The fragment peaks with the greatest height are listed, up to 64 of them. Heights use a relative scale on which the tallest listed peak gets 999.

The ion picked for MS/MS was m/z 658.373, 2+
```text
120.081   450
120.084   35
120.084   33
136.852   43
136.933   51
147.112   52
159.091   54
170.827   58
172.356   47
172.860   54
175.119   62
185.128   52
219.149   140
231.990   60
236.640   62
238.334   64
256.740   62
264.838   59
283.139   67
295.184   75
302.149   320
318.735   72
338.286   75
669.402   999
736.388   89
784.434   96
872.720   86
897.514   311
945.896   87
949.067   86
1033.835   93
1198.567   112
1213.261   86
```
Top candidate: ATFVIDPNGILR
Confidence in the match: probable, 90%
Molecular formula: C60H98N16O17; Theoretical neutral mass: 1314.7296 Da; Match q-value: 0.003; Protein match: Peroxiredoxin (THSYN_19150, A0A2K8UB96); Neutral mass: 1314.731 Da; Stretches of unproven order: A1-V4, P7-L11
Assigned peaks: [(669.402, "y6"), (120.081, "imm(F)"), (302.149, "b3-18"), (897.514, "y8"), (784.434, "y7"), (175.119, "y1")]

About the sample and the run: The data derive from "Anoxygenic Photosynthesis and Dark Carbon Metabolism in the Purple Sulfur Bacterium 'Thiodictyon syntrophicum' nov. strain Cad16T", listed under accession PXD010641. Material from Candidatus Thiodictyon syntrophicum str. Cad16 was analysed. Conditions of this sample: strain: Cad16T; genome: GCA_002813775.1; material: cells from in situ dialysis bag culture; medium: autotrophic Pfennig's medium II; setting: Lake Cadagno chemocline, in situ. Digestion was done with trypsin. Spectra from Q Exactive, fragmentation method HCD.